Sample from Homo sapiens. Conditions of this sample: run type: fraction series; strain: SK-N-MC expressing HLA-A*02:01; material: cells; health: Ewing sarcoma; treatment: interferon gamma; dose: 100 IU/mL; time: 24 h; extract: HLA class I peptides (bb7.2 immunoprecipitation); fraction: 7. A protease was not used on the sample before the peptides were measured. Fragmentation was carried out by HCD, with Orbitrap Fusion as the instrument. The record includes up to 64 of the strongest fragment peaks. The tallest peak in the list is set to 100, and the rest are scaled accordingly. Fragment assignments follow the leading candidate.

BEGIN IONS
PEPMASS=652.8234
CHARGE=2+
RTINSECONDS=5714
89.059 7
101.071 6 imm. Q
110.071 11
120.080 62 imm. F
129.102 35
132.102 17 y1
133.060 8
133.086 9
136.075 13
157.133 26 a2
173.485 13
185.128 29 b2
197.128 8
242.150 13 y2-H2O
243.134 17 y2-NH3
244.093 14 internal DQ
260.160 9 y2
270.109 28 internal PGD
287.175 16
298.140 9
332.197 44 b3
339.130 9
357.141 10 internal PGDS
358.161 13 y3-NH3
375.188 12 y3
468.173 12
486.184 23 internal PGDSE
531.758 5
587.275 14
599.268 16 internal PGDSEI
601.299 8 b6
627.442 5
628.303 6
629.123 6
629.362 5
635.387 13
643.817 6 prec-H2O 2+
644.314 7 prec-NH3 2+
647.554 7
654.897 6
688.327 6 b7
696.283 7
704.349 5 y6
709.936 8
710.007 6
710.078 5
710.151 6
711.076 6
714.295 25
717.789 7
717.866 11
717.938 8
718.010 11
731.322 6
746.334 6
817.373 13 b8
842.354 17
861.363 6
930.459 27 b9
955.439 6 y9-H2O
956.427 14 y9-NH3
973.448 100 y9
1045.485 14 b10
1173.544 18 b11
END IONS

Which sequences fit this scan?
ALFPGDSEIDQL
Reliability: 99%